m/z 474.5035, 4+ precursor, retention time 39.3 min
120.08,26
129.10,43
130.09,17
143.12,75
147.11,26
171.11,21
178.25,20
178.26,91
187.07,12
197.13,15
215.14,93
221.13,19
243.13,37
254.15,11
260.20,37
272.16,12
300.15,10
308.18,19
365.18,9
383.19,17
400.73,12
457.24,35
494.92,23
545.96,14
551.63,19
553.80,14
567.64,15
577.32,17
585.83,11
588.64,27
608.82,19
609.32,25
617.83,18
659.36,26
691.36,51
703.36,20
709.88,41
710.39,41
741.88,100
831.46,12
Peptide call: LEGLTFQM(ox)KKNAEELK
Certainty: 0.99
Mods: oxidation on M8
Theoretical neutral mass: 1893.9870 Da
Mass error: -1.1 ppm
Matched intensity: 72%
Bond coverage: 10 of 15
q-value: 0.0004
Protein: Apolipoprotein A-IV (APOA4, P06727)
Location: 238-253
Species: Homo sapiens
Order not shown by the fragments: L1-E2, M8-K9, N11-E14
Peak assignments:
120.08 → F immonium
129.10 → y1-H2O
130.09 → y1-NH3
143.12 → int GL-CO
147.11 → y1
171.11 → int GL
187.07 → int EG
215.14 → a2
243.13 → b2
260.20 → y2
272.16 → a3
300.15 → b3
494.92 → y12+++
551.63 → y14+++
553.80 → y9++
585.83 → y10-CH4SO++
608.82 → y10-H2O++
609.32 → y10-NH3++
617.83 → y10++
659.36 → y11-CH4SO++
691.36 → y11++
703.36 → y6
709.88 → y12-CH4SO++
710.39 → y12-CH4SO++ isotope
741.88 → y12++
831.46 → y7

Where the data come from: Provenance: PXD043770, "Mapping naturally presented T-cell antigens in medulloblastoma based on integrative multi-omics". Species sampled: Homo sapiens. Sample details: material: brain tumor tissue; clinical group: medulloblastoma; extract: HLA class II immunoprecipitation (Tü39 and L243). No protease step here; the peptides were measured undigested. Instrument: Orbitrap Fusion Lumos (fragmentation by HCD).